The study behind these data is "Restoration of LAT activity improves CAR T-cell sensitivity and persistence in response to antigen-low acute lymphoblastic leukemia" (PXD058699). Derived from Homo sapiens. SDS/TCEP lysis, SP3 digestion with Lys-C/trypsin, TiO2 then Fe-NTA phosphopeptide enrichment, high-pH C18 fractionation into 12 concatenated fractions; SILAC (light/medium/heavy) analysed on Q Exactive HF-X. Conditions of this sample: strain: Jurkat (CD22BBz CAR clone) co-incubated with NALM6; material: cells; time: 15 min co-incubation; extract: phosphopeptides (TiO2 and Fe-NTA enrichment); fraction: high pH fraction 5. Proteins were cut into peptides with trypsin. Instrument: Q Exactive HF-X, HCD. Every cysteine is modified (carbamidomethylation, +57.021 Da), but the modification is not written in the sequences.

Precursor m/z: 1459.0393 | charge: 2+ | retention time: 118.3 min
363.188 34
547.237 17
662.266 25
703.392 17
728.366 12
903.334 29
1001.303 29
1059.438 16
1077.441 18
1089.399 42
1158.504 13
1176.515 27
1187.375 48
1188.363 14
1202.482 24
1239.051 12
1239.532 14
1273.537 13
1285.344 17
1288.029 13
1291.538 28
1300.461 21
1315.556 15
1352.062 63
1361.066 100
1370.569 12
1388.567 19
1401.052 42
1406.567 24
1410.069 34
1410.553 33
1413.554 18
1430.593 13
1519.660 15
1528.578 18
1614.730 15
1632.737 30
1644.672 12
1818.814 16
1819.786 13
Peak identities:
- y3 +SEK, 363.188
- y11, 1285.344
- b9, 1077.441
- b10 +V, 1176.515
- b11 +D, 1291.538
- b12 +D, 1406.567
- b13 +I, 1519.660
- b14 +L, 1632.737
- b16 +GE, 1818.814
- y5-H3PO4, 547.237
- y6-H3PO4, 662.266
- y9-H3PO4, 1001.303
- y11-H3PO4, 1187.375
- y12-H3PO4, 1300.461
- y13-H3PO4, 1413.554
- y14-H3PO4, 1528.578
- y23-H3PO4^2, 1288.029
- b9-H2O, 1059.438
- b10-H2O, 1158.504
- b11-H2O, 1273.537
- b12-H2O, 1388.567
- b14-H2O, 1614.730
- p-H3PO4^2, 1410.069
Leading candidate: EDLESMDKEVDDILGEGS(+79.97)DDS(+79.97)DSEK [good]
Mods: phosphorylation on S18 and phosphorylation on S21 | Chemical formula: C109H175N27O60P2S | Theoretical neutral mass: 2916.0669 Da | Precursor error: -1.0 ppm | Share of listed intensity explained: 52% | Bonds covered: 8 of 24 | Protein's organism: Homo sapiens